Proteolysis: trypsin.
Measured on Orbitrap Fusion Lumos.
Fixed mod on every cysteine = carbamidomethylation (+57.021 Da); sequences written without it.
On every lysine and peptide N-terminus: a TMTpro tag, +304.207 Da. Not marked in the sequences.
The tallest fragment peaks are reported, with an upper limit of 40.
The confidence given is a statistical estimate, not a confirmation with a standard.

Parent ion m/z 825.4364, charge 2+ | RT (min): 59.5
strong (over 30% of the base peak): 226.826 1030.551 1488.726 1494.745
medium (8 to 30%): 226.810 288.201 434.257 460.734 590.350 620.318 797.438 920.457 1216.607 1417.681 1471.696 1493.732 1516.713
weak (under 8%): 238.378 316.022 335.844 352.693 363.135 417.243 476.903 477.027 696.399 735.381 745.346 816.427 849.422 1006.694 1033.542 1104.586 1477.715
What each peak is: y3 = 417.243 | y9 = 1030.551 | y11 = 1216.607 | b1 = 434.257 | b3 = 620.318 | b5 = 849.422 | b6 = 920.457 | b7 = 1033.542 | b8 = 1104.586 | prec-18^2 = 816.427
Interpretation: EADTQAIAELER
How sure: 0.99
Calculated mass: 1648.8593 Da; Matched intensity: 23%; Source protein: Small ribosomal subunit protein bS6 (rpsF, Q6MRP3); Taxon: Bdellovibrio bacteriovorus; Neutral mass: 1648.858 Da